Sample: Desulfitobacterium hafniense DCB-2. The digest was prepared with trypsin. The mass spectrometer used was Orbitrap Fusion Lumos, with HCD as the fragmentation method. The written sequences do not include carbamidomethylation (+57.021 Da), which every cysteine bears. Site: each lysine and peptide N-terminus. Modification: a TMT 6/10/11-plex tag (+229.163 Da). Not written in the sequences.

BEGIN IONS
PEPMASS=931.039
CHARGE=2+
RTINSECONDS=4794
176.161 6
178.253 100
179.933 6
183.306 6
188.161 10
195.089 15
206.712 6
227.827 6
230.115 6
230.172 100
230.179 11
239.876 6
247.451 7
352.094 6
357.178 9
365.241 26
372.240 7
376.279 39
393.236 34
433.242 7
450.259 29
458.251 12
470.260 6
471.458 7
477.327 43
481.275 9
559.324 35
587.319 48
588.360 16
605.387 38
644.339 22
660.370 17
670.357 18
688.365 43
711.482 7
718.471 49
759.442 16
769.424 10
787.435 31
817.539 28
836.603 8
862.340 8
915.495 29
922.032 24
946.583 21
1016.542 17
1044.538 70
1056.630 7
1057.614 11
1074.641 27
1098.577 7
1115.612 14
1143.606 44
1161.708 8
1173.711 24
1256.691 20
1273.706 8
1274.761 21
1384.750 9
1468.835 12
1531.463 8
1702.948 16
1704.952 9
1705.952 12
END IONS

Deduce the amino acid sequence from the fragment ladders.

The 2+ precursor at m/z 931.039 corresponds to a neutral mass of 1860.063 Da.

The y series is read from the C-terminus and starts from water plus a proton (19.018):
y1 376.279: +357.261 = K(+229.16)
y2 477.327: +101.048 = T
y3 605.387: +128.060 = Q
y4 718.471: +113.084 = L/I
y5 817.539: +99.068 = V
y6 946.583: +129.044 = E
y7 1074.641: +128.058 = Q
y8 1173.711: +99.070 = V
y9 1274.761: +101.050 = T
y11 1468.835: +194.074 = possibly G + H (order not shown)
Taking the last y ion from MH+ leaves 392.24 = Y with the terminal +229.16

b series | from N-terminus | start H+ (1.007):
b1 393.236: +392.229 = Y with the terminal +229.16
b2 450.259: +57.023 = G
b3 587.319: +137.060 = H
b4 688.365: +101.046 = T
b5 787.435: +99.070 = V
b6 915.495: +128.060 = Q
b7 1044.538: +129.043 = E
b8 1143.606: +99.068 = V
b9 1256.691: +113.085 = L/I
b10 1384.750: +128.059 = Q
(MH+ - H2O) less the final b ion: 458.31 = possibly K(+229.16) + T (order not shown)

Assigned peptide YGHTVQEVLQTK, theoretical mass 1860.051 Da. Note that the steps do not separate L from I.

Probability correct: 99%
Interpreted peaks:
int GH: 195.089
int QT: 230.115
intact tag: 230.172
int VQE: 357.178
a1: 365.241
y1: 376.279
b1: 393.236
b2: 450.259
b6^2: 458.251
y2: 477.327
a3: 559.324
b3: 587.319
y3-NH3: 588.360
y3: 605.387
a4: 660.370
b4-H2O: 670.357
b4: 688.365
y4: 718.471
a5: 759.442
b5-H2O: 769.424
b5: 787.435
y5: 817.539
b6: 915.495
precursor-H2O^2: 922.032
y6: 946.583
a7: 1016.542
b7: 1044.538
y7-H2O: 1056.630
y7-NH3: 1057.614
y7: 1074.641
a8: 1115.612
b8: 1143.606
y8: 1173.711
b9: 1256.691
y9: 1274.761
b10: 1384.750
y11: 1468.835